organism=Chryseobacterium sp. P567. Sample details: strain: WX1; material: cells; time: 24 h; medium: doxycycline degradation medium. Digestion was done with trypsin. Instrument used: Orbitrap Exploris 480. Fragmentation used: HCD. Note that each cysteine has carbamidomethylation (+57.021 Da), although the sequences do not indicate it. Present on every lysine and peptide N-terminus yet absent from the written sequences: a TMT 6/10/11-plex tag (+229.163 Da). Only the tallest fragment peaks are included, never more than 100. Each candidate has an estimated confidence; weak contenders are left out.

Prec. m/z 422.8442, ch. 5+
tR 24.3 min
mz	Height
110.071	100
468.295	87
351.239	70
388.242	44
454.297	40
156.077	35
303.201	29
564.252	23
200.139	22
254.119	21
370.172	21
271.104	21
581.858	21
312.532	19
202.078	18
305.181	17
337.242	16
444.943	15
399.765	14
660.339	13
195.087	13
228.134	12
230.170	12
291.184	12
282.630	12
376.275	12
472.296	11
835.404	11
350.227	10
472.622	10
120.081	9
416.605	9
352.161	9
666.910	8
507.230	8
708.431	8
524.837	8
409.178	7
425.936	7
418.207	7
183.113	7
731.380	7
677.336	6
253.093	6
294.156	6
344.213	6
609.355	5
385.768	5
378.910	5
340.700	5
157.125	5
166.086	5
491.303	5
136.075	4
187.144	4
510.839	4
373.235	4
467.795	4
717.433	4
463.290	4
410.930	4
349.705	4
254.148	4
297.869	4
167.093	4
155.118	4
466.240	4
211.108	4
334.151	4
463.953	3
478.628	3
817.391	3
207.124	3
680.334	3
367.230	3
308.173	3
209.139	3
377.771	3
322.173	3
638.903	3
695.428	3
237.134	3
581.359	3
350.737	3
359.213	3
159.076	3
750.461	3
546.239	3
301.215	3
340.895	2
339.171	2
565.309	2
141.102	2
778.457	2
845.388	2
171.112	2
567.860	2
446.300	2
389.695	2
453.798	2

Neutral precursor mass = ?
Multiplying (m/z − 1.00728) by 5 gives a neutral mass of 2109.185 Da.

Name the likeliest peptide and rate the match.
{"NKPHLNIGTIGHVDH": "firm, 99%"}

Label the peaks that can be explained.
* 110.071 = immonium H
* 156.077 = y_1
* 159.076 = internal-GT
* 167.093 = internal-GH-CO
* 171.112 = internal-IG
* 195.087 = internal-GH
* 200.139 = internal-LN-CO
* 209.139 = internal-HV-CO
* 228.134 = internal-LN
* 230.170 = whole tag
* 237.134 = internal-HV
* 253.093 = y_2-H2O
* 254.119 = y_4 2+
* 271.104 = y_2
* 282.630 = y_5 2+
* 294.156 = internal-GHV
* 308.173 = internal-IGH
* 312.532 = b_4 3+
* 339.171 = y_6 2+
* 344.213 = b_1
* 350.227 = b_5 3+
* 351.239 = b_2 2+
* 352.161 = y_3-H2O
* 370.172 = y_3
* 388.242 = b_6 3+
* 389.695 = y_7 2+
* 399.765 = b_3 2+
* 418.207 = y_8 2+
* 425.936 = b_7 3+
* 444.943 = b_8 3+
* 468.295 = b_4 2+
* 478.628 = b_9 3+
* 507.230 = y_4
* 524.837 = b_5 2+
* 546.239 = y_5-H2O
* 564.252 = y_5
* 581.858 = b_6 2+
* 666.910 = b_8 2+
* 677.336 = y_6
* 708.431 = b_9-H2O 2+
* 717.433 = b_9 2+
* 817.391 = y_8-H2O
* 835.404 = y_8

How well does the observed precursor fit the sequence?
Theoretical m/z = 422.8443, thus error = -0.1 ppm.

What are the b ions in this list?
b1, b2, b3, b4, b5, b6, b7, b8 and b9.

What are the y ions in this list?
y1, y2, y3, y4, y5, y6, y7 and y8.